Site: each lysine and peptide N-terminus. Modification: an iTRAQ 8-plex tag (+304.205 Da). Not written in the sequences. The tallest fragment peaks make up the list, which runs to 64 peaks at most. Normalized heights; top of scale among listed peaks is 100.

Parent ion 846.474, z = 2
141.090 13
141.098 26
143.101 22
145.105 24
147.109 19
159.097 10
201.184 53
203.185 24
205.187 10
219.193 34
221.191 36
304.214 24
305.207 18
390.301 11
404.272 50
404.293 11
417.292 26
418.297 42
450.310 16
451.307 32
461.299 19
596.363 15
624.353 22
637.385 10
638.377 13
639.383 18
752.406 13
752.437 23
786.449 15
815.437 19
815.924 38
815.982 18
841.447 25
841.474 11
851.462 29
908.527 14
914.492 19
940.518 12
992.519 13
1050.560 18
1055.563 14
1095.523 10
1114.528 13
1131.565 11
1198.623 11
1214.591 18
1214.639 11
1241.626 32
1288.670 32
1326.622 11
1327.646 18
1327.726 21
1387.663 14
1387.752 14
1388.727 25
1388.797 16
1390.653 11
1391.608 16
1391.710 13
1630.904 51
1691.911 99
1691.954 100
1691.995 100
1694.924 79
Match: VGYQVGFGEK
Confidence: 99%
Mods: only the fixed ones | Chemical formula: C64[13C]14H122N18[15N]2O21 | Theoretical neutral mass: 1690.9504 Da | Backbone bonds with an ion: 8 of 9 | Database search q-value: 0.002 | From protein: CRISPR-associated endoribonuclease (TEU_06645, A0A097QU80) | Protein's organism: Thermococcus eurythermalis | Order not fixed by the main ion series: G8-E9
Ions assigned: y1 (451.31) | y3 (637.39) | y5 (841.47) | y6 (940.52) | y9 (1288.67) | b1 (404.27) | b2 (461.30) | b3 (624.35) | b4 (752.44) | b5 (851.46) | b6 (908.53) | b7 (1055.56) | b9 (1241.63) | y7-H2O (1050.56) | y8-NH3 (1214.64) | b8-NH3 (1095.52) | a3 (596.36) | prec (1691.91) | whole tag (305.21)

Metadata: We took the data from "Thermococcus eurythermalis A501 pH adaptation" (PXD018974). Organism(s): Thermococcus eurythermalis. Recorded for this sample: strain: A501; material: cells; medium: Thermococcales rich medium; time: mid-exponential phase; mixed conditions: pH 4, pH 7 (control), pH 9; genome: CP008887-CP008888. Enzyme: trypsin. Measurements were performed with TripleTOF 5600 as the instrument.